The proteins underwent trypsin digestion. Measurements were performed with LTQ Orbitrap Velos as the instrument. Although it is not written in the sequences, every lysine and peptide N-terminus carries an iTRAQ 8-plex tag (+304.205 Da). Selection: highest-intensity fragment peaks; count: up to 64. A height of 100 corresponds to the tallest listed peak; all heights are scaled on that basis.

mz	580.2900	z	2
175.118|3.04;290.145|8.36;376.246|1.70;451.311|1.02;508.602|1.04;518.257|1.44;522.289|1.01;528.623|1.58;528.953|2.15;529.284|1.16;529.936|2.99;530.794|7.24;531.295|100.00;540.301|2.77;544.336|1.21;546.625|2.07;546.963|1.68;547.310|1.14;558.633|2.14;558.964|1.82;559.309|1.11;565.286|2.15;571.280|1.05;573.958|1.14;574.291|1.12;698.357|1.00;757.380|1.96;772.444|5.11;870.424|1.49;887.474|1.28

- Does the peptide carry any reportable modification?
  Yes - phosphorylation on S3.

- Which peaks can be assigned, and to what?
  y1 at 175.118; y2 at 290.145; y4 at 518.257; b1 at 376.246; b5 at 870.424; b3-H3PO4 at 544.336; b5-H3PO4 at 772.444; b6-H3PO4 at 887.474; precursor-H3PO4(2+) at 531.295; precursor-H2O(2+) at 571.280

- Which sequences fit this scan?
  AVS[+79.9663]LDDR [0.90]